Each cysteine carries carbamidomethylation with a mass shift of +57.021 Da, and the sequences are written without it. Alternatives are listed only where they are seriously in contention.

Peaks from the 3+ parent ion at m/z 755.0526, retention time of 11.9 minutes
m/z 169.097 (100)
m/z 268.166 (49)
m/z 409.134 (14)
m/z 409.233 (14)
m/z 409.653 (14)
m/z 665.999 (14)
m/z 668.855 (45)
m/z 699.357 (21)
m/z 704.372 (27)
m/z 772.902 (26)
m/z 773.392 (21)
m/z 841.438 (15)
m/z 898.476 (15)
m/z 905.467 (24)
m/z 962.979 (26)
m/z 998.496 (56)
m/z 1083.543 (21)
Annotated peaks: b2+ 169.097; b3+ 268.166; y19+++ 665.999; y12++ 668.855; y13++ 704.372; y14++ 772.902; y15++ 841.438; y8+ 898.476; y17++ 905.467; y18++ 962.979; y19++ 998.496; y21++ 1083.543
Rank 1: PAVADAGHHAPARNPVAEQQAR, very likely, 90%
Modified residues: none; Elemental formula: C95H151N35O30; Calculated monoisotopic mass: 2262.1366 Da; Explained intensity: 83%; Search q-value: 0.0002; Protein: Chemoreceptor McpA (mcpA, Q00986); Species: Caulobacter vibrioides; Observed mass: 2262.136 Da; Stretches of unproven order: A6-G7, P11-N14, P15-R22

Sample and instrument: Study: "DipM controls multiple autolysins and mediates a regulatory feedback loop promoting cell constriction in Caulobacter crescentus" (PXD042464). In terms of species, the sample is from Caulobacter vibrioides. Sample conditions: strain: NA1000 derivative; material: cells; extract: anti-FLAG co-immunoprecipitation after formaldehyde crosslinking. Digestion enzyme: trypsin. Acquisition details: instrument Q Exactive Plus, fragmentation HCD.